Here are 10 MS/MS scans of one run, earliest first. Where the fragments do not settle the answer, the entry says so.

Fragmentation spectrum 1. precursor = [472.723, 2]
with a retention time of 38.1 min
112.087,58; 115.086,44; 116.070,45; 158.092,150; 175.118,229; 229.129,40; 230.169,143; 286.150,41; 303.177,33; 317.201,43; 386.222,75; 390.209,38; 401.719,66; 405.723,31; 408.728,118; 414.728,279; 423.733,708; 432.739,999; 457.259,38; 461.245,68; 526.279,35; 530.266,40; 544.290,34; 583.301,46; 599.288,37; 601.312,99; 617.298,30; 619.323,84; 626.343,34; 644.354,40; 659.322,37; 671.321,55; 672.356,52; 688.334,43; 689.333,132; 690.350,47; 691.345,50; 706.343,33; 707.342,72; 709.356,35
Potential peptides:
* (tmt)-SS(ph)ASGAR (prob. 0.95)
Explained intensity: 43%
Bond coverage: 5 of 6
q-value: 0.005
Protein: Cilia- and flagella-associated protein 43 (CHLRE_08g374700v5, A0A2K3DHL8)
Organism: Chlamydomonas reinhardtii
Fragment annotation: immonium R-NH3 112.09 | y(1)-NH3 158.09 | y(1) 175.12 | y(2)-NH3 229.13 | cleaved tag 230.17 | y(3)-NH3 286.15 | y(3) 303.18 | b(1) 317.20 | b(2)-H3PO4 386.22 | y(4) 390.21 | precursor-H3PO4 2+ 423.73 | b(3)-H3PO4 457.26 | y(5) 461.25 | y(6)-H3PO4 530.27 | b(4)-H3PO4 544.29 | b(5)-H3PO4 601.31

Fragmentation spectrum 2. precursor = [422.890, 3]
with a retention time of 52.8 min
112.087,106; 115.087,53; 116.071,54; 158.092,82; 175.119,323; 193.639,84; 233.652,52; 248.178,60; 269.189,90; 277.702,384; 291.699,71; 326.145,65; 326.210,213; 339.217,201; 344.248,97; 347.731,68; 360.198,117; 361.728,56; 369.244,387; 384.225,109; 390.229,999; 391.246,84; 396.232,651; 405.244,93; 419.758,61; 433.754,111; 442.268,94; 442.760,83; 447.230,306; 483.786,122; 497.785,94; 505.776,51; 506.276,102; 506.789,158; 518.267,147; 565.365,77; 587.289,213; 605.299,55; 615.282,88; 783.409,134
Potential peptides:
* (tmt)-RPVS(ph)ASGQR (prob. 0.99)
Explained intensity: 51%
Bond coverage: 6 of 8
Fragment annotation: immonium R-NH3 112.09 | y(1)-NH3 158.09 | y(1) 175.12 | b(1) 2+ 193.64 | b(2)-NH3 2+ 233.65 | b(3) 2+ 291.70 | b(4)-H3PO4 2+ 326.21 | y(3) 360.20 | b(5)-H3PO4 2+ 361.73 | precursor-H3PO4 3+ 390.23 | b(6)-H3PO4 2+ 405.24 | b(7)-H3PO4 2+ 433.75 | y(4) 447.23 | b(8)-H3PO4 2+ 497.79 | y(5) 518.27 | b(3)-NH3 565.37 | y(6)-H3PO4 587.29 | y(8)-H3PO4 783.41

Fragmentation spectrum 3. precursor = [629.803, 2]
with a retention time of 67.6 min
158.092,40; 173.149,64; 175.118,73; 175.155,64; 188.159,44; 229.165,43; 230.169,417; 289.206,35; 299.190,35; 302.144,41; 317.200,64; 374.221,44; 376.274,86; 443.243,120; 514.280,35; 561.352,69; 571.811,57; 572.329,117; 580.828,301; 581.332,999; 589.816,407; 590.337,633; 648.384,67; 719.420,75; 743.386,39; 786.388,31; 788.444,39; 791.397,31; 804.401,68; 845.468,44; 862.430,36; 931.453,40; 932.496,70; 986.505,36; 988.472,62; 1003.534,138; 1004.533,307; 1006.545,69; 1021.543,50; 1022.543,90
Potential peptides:
* (tmt)-S(ph)ASQSAVGSR (prob. 0.80)
* (tmt)-SASQS(ph)AVGSR (prob. 0.05)
Too few site-determining ions to place the modification firmly.
Protein: PF6 protein (CHLRE_10g434400v5, Q9ATK5)
Organism: Chlamydomonas reinhardtii
Fragment annotation (top candidate): y(1)-NH3 158.09 | y(1) 175.12 | cleaved tag 230.17 | y(3)-NH3 302.14 | b(6)-H3PO4 743.39 | y(8) 791.40 | y(9) 862.43 | b(9)-H3PO4 986.51

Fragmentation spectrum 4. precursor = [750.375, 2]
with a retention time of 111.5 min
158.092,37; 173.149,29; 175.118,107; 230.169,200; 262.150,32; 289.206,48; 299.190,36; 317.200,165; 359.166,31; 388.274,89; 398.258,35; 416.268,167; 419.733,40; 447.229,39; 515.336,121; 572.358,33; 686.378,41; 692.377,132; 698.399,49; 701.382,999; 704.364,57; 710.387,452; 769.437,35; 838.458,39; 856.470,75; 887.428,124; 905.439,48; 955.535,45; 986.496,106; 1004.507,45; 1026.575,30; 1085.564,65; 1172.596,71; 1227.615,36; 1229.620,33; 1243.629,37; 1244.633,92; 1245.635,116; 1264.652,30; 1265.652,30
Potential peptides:
* (tmt)-SVVGGS(ph)ASVANSR (prob. 0.98)
Explained intensity: 67%
Bond coverage: 8 of 12
Protein: Kinesin motor domain-containing protein (CHLRE_12g546100v5, A0A2K3D6I6)
Organism: Chlamydomonas reinhardtii
Fragment annotation: y(1)-NH3 158.09 | y(1) 175.12 | cleaved tag 230.17 | y(2) 262.15 | a(1) 289.21 | b(1) 317.20 | y(3)-NH3 359.17 | a(2) 388.27 | b(2)-H2O 398.26 | b(2) 416.27 | y(4) 447.23 | b(3) 515.34 | b(4) 572.36 | b(6)-H3PO4 698.40 | precursor-H3PO4 2+ 701.38 | y(7) 704.36 | b(7)-H3PO4 769.44 | b(8)-H3PO4 856.47 | y(10)-H3PO4 887.43 | b(9)-H3PO4 955.54 | y(11)-H3PO4 986.50 | b(10)-H3PO4 1026.58 | y(12)-H3PO4 1085.56

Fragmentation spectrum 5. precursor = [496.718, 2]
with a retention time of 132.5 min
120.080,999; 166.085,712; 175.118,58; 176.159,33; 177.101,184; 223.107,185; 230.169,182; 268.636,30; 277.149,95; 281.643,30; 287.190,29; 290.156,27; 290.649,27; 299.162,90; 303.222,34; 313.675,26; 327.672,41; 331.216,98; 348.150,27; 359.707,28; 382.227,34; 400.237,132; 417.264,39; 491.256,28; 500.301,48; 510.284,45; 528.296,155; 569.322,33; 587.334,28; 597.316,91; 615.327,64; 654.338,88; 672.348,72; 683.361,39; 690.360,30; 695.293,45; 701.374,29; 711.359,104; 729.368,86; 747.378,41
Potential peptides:
* (tmt)-TS(ph)QSGGF (prob. 0.95)
Explained intensity: 66%
Bond coverage: 3 of 6
Protein: UspA domain-containing protein (CHLRE_10g466800v5, A0A2K3DCA8)
Organism: Chlamydomonas reinhardtii
Fragment annotation: immonium F 120.08 | y(1) 166.09 | y(2) 223.11 | cleaved tag 230.17 | a(1) 303.22 | b(1) 331.22 | b(2)-H3PO4 400.24 | b(3)-H3PO4 528.30 | b(4)-H3PO4 615.33 | b(5)-H3PO4 672.35 | b(4)-H2O 695.29 | b(6)-H3PO4 729.37

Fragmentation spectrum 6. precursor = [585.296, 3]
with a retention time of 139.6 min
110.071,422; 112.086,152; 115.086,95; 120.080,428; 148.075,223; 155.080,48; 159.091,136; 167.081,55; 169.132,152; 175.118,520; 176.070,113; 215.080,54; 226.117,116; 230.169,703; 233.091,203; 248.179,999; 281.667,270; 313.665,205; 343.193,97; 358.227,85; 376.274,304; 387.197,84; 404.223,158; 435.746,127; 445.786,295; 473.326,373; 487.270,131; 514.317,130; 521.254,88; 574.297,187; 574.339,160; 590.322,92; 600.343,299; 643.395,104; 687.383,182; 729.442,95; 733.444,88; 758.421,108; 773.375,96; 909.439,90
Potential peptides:
* (tmt)-QESLASAS(ph)APVAASR (prob. 0.85)
* (tmt)-QESLAS(ph)ASAPVAASR (prob. 0.15)
Too few site-determining ions to place the modification firmly.
Explained intensity: 33%
Bond coverage: 8 of 14
Protein: Uncharacterized protein (CHLRE_16g682850v5, A0A2K3CUY1)
Organism: Chlamydomonas reinhardtii
Fragment annotation (top candidate): immonium R-NH3 112.09 | y(1) 175.12 | cleaved tag 230.17 | internal LASA 343.19 | b(1) 358.23 | y(4)-NH3 387.20 | y(4) 404.22 | b(2) 487.27 | b(3) 574.30 | y(6) 600.34 | b(4) 687.38 | b(5) 758.42

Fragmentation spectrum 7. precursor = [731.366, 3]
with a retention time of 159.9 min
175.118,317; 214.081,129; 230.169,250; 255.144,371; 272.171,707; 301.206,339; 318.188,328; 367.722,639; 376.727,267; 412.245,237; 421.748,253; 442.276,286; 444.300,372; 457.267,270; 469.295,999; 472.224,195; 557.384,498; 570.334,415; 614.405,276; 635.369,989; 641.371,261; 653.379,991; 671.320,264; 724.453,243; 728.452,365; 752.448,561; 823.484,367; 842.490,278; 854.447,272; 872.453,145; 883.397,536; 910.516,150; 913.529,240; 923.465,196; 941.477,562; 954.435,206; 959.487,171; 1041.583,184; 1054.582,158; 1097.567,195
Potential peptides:
* (tmt)-APAPSVASSGVS(ph)GSSAGAGLPR (prob. 0.45)
* (tmt)-APAPSVASSGVSGSS(ph)AGAGLPR (prob. 0.30)
* (tmt)-APAPSVASSGVSGS(ph)SAGAGLPR (prob. 0.20)
Too few site-determining ions to place the modification firmly.
Protein: PAS domain-containing protein (CHLRE_08g362050v5, A0A2K3DGK9)
Organism: Chlamydomonas reinhardtii
Fragment annotation (top candidate): y(1) 175.12 | cleaved tag 230.17 | y(2)-NH3 255.14 | y(2) 272.17 | b(1) 301.21 | y(4) 442.28 | b(3) 469.30 | y(6) 570.33 | b(5)-H2O 635.37 | y(7) 641.37 | b(5) 653.38 | a(6) 724.45 | b(6) 752.45 | b(7) 823.48 | y(10)-H2O 854.45 | y(10) 872.45 | b(8) 910.52 | y(11)-H3PO4 941.48 | y(13)-H3PO4 1097.57

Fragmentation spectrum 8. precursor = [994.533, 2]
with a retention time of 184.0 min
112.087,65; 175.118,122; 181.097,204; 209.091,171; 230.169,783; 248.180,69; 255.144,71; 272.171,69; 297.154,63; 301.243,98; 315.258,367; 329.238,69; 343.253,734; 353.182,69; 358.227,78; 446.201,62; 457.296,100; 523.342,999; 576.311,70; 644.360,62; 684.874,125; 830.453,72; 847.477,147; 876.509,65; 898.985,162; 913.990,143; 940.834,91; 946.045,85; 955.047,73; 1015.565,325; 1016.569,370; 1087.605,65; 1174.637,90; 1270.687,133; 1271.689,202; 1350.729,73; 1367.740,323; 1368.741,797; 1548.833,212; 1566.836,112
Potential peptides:
* (tmt)-LPT(ph)PPSAPAPPPAAAAPR (prob. 0.90)
Explained intensity: 61%
Bond coverage: 7 of 17
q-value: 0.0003
Protein: Guanylate kinase 1 (CHLRE_08g377350v5, A0A2K3DHS7)
Organism: Chlamydomonas reinhardtii
Fragment annotation: immonium R-NH3 112.09 | y(1) 175.12 | cleaved tag 230.17 | y(2)-NH3 255.14 | y(2) 272.17 | a(1) 315.26 | b(1) 343.25 | internal PPSA 353.18 | b(3)-H3PO4 523.34 | y(9)-NH3 830.45 | y(9) 847.48 | y(11) 1015.57 | y(11) 13C 1016.57 | y(14) 1270.69 | y(14) 13C 1271.69 | y(15) 1367.74

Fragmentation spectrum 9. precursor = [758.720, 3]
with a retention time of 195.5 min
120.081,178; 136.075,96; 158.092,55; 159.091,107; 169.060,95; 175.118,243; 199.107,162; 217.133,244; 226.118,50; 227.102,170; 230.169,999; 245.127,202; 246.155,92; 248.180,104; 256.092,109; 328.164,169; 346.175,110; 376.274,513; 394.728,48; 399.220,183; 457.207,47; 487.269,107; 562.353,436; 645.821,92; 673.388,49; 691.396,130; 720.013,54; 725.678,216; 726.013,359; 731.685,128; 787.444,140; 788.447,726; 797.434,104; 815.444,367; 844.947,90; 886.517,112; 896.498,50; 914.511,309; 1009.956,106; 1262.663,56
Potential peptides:
* (ac)-S(ph)GSTTK(tmt)VPFTEPEWK(tmt) (prob. 0.35)
* (ac)-SGS(ph)TTK(tmt)VPFTEPEWK(tmt) (prob. 0.30)
* (ac)-SGST(ph)TK(tmt)VPFTEPEWK(tmt) (prob. 0.15)
* (ac)-SGSTT(ph)K(tmt)VPFTEPEWK(tmt) (prob. 0.15)
Too few site-determining ions to place the modification firmly.
Protein: EF-hand domain-containing protein (CHLRE_10g466650v5, A8I1S7)
Organism: Chlamydomonas reinhardtii
Fragment annotation (top candidate): immonium F 120.08 | immonium W 159.09 | b(2)-H3PO4 169.06 | internal EP-CO 199.11 | internal PF-CO 217.13 | internal EP 227.10 | cleaved tag 230.17 | internal PF 245.13 | b(3)-H3PO4 256.09 | internal PFT-H2O 328.16 | internal PFT 346.18 | y(1) 376.27 | y(4) 2+ 394.73 | y(2) 562.35 | y(3)-H2O 673.39 | y(3) 691.40 | y(4) 788.45 | b(6)-H3PO4 815.44 | b(7)-H3PO4 914.51 | y(8) 1262.66

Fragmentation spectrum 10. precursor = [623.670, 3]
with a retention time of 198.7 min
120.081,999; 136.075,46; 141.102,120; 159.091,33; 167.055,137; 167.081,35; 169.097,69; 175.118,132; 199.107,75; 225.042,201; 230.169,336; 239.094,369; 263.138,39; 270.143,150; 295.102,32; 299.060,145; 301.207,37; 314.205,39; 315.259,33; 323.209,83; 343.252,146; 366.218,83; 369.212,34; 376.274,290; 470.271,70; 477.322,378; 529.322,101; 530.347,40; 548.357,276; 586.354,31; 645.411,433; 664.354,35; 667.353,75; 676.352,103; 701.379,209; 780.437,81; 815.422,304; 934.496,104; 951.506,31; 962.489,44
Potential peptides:
* (tmt)-LWGDNFFDPATK(tmt) (prob. 0.99)
Explained intensity: 69%
Bond coverage: 9 of 11
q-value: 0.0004
Protein: Elongation factor Tu, chloroplastic (CHLRE_12g516200v5, A8JHX9)
Organism: Chlamydomonas reinhardtii
Fragment annotation: immonium F 120.08 | internal PA-CO 141.10 | immonium W 159.09 | internal PA 169.10 | cleaved tag 230.17 | internal PAT 270.14 | y(4)-H2O 2+ 314.21 | a(1) 315.26 | y(4) 2+ 323.21 | b(1) 343.25 | y(1) 376.27 | y(2) 477.32 | y(3)-H2O 530.35 | y(3) 548.36 | b(3) 586.35 | y(4) 645.41 | b(4) 701.38 | b(5) 815.42 | a(6) 934.50 | b(6) 962.49

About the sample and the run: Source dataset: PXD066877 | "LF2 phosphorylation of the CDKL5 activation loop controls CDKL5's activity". This one is from Chlamydomonas reinhardtii. Sample details: method: TMT 6-plex, Q Exactive Plus. Cleavage enzyme: trypsin. Which fragmentation method? HCD.